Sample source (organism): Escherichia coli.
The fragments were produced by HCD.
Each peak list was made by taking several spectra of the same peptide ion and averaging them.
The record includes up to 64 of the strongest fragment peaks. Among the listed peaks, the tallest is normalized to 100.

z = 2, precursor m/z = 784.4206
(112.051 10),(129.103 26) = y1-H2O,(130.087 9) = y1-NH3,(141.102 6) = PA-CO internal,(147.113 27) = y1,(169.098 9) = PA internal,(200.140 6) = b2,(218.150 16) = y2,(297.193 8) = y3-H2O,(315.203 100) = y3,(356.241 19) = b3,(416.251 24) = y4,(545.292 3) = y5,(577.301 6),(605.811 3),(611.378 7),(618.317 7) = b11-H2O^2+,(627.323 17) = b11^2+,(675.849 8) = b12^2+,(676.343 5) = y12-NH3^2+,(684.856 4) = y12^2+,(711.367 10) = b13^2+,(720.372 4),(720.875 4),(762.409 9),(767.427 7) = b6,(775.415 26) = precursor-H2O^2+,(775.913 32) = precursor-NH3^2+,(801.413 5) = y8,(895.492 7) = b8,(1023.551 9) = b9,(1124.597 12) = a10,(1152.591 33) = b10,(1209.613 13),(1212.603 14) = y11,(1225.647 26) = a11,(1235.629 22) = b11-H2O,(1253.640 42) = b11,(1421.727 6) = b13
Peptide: AKRPWQGAQETPAK (high, 99%)
Elemental formula: C69H110N22O20
Theoretical neutral mass: 1566.8267 Da
Source protein: Galactose-1-phosphate uridylyltransferase (galT, P09148)
Organism: Escherichia coli